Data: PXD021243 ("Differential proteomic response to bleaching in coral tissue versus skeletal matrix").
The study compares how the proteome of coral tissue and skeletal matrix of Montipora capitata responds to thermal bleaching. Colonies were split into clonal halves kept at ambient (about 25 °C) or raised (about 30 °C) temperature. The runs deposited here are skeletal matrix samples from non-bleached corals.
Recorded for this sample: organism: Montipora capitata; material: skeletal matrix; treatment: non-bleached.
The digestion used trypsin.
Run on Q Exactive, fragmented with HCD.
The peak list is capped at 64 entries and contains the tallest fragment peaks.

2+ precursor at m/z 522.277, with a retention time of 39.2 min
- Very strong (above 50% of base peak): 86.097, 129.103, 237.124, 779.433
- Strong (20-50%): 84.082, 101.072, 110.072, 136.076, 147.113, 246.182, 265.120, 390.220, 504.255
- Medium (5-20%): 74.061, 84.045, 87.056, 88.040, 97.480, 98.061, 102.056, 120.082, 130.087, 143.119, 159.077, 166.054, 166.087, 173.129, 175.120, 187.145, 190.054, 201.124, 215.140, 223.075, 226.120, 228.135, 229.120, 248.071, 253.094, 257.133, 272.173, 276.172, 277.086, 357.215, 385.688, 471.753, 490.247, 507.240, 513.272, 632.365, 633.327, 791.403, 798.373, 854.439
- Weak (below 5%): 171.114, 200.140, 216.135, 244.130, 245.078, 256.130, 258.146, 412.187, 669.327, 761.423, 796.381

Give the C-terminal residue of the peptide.
That is lysine (K).

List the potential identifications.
{"TYFKEEVK": "99%"}

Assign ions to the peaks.
237.124	a2+
129.103	y1-H2O+
779.433	y6+
147.113	y1+
84.082	imm K-NH3
265.120	b2+
246.182	y2+
390.220	y6++
136.076	imm Y
74.061	a1+
120.082	imm F
632.365	y5+
84.045	imm E-H2O
471.753	y7++
130.087	y1-NH3+
201.124	internal EV-CO
102.056	imm E
798.373	b6+
357.215	y3-H2O+
229.120	internal EV
276.172	internal FK
513.272	precursor-H2O++
258.146	internal KE
412.187	b3+
761.423	y6-H2O+
669.327	b5+

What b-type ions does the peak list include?
b2, b3, b5 and b6.

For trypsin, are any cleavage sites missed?
1, located after K4.

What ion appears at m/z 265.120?
Assignment for m/z 265.120: b2+, i.e. the first 2 residues (TY), charge 1+.

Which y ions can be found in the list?
y1, y2, y5, y6 and y7.